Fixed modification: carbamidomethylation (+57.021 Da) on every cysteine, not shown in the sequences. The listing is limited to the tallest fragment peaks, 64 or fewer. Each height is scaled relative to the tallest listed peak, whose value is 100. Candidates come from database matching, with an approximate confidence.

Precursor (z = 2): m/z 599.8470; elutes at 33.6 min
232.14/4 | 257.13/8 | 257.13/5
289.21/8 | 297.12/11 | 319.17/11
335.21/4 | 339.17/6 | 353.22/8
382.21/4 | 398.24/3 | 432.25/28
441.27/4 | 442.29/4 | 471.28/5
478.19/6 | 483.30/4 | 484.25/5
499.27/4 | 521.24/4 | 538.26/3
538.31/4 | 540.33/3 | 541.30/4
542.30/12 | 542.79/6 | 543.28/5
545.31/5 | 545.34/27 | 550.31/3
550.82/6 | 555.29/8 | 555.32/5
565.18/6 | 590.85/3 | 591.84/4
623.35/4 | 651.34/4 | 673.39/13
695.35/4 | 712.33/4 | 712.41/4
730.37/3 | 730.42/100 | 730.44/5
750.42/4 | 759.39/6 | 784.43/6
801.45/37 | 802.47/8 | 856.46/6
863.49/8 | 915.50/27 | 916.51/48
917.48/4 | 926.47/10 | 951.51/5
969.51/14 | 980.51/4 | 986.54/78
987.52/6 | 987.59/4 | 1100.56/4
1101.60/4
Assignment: VLANAGQLLSGR
Match probability: 0.99
Molecular formula: C51H91N17O16
Calculated mass: 1197.6830 Da
Precursor mass error: -2.9 ppm
Intensity explained: 56%
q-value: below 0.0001
Organism: Caulobacter vibrioides
Order not fixed by the main ion series: G11-R12
Peak labels:
232.14/4 (y2) | 257.13/8 (unknown) | 257.13/5 (unknown)
289.21/8 (unknown) | 297.12/11 (unknown) | 319.17/11 (y3)
335.21/4 (unknown) | 339.17/6 (unknown) | 353.22/8 (unknown)
382.21/4 (unknown) | 398.24/3 (b4) | 432.25/28 (y4)
441.27/4 (unknown) | 442.29/4 (unknown) | 471.28/5 (unknown)
478.19/6 (unknown) | 483.30/4 (unknown) | 484.25/5 (unknown)
499.27/4 (unknown) | 521.24/4 (unknown) | 538.26/3 (unknown)
538.31/4 (unknown) | 540.33/3 (unknown) | 541.30/4 (y11-H2O^2)
542.30/12 (unknown) | 542.79/6 (unknown) | 543.28/5 (unknown)
545.31/5 (unknown) | 545.34/27 (y5) | 550.31/3 (y11^2)
550.82/6 (unknown) | 555.29/8 (unknown) | 555.32/5 (unknown)
565.18/6 (unknown) | 590.85/3 (prec-H2O^2) | 591.84/4 (unknown)
623.35/4 (unknown) | 651.34/4 (unknown) | 673.39/13 (y6)
695.35/4 (unknown) | 712.33/4 (unknown) | 712.41/4 (y7-H2O)
730.37/3 (unknown) | 730.42/100 (y7) | 730.44/5 (unknown)
750.42/4 (b8-NH3) | 759.39/6 (unknown) | 784.43/6 (y8-NH3)
801.45/37 (y8) | 802.47/8 (unknown) | 856.46/6 (unknown)
863.49/8 (b9-NH3) | 915.50/27 (y9) | 916.51/48 (unknown)
917.48/4 (unknown) | 926.47/10 (unknown) | 951.51/5 (unknown)
969.51/14 (y10-NH3) | 980.51/4 (unknown) | 986.54/78 (y10)
987.52/6 (unknown) | 987.59/4 (unknown) | 1100.56/4 (unknown)
1101.60/4 (unknown)

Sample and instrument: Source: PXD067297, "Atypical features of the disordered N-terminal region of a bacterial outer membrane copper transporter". Origin (species): Caulobacter vibrioides NA1000. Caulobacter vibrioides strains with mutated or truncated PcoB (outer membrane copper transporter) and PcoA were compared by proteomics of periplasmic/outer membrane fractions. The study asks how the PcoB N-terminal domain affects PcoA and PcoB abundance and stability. Recorded for this sample: strain: NA1000; medium: PYE. Proteolysis: trypsin. For these measurements the instrument was timsTOF Pro.